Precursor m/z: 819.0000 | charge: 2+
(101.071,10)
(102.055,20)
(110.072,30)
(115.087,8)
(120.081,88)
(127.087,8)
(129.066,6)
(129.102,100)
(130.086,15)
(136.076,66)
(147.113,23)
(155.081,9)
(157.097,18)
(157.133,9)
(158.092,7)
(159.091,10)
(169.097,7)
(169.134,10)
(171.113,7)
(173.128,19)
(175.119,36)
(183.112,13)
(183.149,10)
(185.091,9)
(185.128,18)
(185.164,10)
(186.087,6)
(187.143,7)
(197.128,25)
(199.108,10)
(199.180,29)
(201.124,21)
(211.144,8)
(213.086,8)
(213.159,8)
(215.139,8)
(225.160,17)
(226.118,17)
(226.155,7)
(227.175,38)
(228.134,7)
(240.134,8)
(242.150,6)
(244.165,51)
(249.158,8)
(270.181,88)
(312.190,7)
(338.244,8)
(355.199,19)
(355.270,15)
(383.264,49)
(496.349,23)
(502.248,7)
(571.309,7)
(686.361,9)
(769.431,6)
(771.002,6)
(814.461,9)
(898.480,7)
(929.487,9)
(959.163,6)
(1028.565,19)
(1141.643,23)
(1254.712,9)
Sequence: GVILLIVDKALEEPK (prob. 0.99)
Molecular formula: C76H133N17O22
Calculated mass: 1635.9811 Da
Precursor mass error: +2.6 ppm
Intensity explained: 43%
Backbone bonds with an ion: 11 of 14
From protein: Eukaryotic translation initiation factor 4 gamma 2 (EIF4G2, P78344)
Location: 113-127
Organism: Homo sapiens
Neutral mass: 1635.985 Da
Labelled peaks: 147.113 y1 | 244.165 y2 | 502.248 y4 | 686.361 y6 | 814.461 y7 | 929.487 y8 | 1028.565 y9 | 1141.643 y10 | 1254.712 y11 | 157.097 b2 | 270.181 b3 | 383.264 b4 | 496.349 b5 | 130.086 y1-NH3 | 226.155 y2-H2O | 355.199 y3-H2O | 129.102 a2 | 355.270 a4 | 102.055 imm E

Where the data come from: The sample was taken from Homo sapiens. Digest: trypsin. MS/MS fragmentation: HCD.